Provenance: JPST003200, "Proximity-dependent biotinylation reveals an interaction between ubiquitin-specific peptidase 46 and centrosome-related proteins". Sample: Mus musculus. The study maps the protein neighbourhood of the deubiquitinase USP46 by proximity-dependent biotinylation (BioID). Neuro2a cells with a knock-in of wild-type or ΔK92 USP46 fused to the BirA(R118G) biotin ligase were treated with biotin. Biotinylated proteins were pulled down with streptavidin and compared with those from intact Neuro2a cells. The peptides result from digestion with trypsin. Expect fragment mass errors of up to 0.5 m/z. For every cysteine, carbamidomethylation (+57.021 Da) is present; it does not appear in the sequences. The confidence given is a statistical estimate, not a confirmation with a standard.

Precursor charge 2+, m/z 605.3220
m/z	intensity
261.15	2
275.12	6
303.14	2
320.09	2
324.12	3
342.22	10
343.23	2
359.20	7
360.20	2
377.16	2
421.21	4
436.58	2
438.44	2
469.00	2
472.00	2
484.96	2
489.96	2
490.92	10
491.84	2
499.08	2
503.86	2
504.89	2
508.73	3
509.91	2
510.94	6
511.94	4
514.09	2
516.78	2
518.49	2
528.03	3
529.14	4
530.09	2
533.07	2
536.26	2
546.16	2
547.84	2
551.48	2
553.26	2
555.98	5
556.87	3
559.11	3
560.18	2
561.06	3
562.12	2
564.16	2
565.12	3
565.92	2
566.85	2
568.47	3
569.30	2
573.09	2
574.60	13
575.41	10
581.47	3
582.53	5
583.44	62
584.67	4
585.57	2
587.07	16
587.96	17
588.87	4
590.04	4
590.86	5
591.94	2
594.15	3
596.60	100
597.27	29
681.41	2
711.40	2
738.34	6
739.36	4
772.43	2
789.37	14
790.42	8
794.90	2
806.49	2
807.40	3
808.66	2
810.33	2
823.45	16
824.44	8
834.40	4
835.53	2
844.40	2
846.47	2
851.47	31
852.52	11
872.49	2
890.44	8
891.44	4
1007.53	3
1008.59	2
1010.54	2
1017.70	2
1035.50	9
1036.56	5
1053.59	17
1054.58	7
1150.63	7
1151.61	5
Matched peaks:
- precursor-H2O 2+, 596.60
- b7, 851.47
- precursor-NH3 2+, 597.27
- y9, 1053.59
- a7, 823.45
- y7, 789.37
- b7 M+1, 852.52
- y3-NH3, 342.22
- b9, 1035.50
- y7 M+1, 790.42
- y8, 890.44
- y9 M+1, 1054.58
- y3, 359.20
- b6, 738.34
- y8 M+1, 891.44
- b3, 421.21
- b6 M+1, 739.36
- b7-NH3, 834.40
- a9, 1007.53
- b7-NH3 M+1, 835.53
- b2-NH3, 303.14
- b5, 681.41
- y3 M+1, 360.20
Top hit: RYTPYGIPSR [0.99]
Chemical formula: C55H84N16O15 | Precursor mass error: -0.6 ppm | Matched intensity: 48% | Bonds covered: 7 of 9 | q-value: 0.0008 | From protein: Tip-associated protein (Nxf3, Q4ZGD9) | Residues: 54-63 | Species: Mus musculus | Order not fixed by the main ion series: P4-Y5, P8-S9